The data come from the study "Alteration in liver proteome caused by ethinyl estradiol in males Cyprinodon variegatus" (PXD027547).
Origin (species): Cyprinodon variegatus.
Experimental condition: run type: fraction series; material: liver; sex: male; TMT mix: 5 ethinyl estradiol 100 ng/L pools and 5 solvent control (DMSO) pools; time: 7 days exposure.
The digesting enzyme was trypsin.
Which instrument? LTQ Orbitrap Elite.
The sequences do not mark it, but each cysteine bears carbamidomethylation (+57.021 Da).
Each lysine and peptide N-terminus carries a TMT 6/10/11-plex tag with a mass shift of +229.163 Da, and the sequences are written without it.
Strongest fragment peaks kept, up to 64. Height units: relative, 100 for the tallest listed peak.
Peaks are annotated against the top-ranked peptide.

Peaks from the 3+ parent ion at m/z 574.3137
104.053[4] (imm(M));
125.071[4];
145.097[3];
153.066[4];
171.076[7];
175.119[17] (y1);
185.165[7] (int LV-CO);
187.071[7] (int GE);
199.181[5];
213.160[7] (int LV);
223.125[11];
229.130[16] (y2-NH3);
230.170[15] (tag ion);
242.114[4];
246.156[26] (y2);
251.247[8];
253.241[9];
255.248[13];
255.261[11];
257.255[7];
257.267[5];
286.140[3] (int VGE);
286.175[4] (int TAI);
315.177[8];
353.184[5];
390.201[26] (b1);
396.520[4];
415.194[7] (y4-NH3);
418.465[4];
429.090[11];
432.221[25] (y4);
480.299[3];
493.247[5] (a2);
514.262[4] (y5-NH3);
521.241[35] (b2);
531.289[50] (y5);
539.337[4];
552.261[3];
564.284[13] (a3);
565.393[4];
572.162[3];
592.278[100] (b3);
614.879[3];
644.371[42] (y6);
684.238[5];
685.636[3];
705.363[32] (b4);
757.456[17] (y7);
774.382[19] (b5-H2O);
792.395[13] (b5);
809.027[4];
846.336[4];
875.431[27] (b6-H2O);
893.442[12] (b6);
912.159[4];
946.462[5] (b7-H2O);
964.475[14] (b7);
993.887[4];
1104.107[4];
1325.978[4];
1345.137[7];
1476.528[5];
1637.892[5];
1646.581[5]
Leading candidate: CMALSTAILVGEAR (confident)
PTMs: only the fixed ones; Formula: C70[13C]4H130N19[15N]O22S2; Theoretical neutral mass: 1719.9215 Da; Mass error: -1.3 ppm; Bond coverage: 12 of 13; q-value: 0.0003; From protein: Methylmalonate-semialdehyde/malonate-semialdehyde dehydrogenase [acylating], mitochondrial (A0A3Q2EJU0); Position in protein: 308-321; Order taken from the database: G11-E12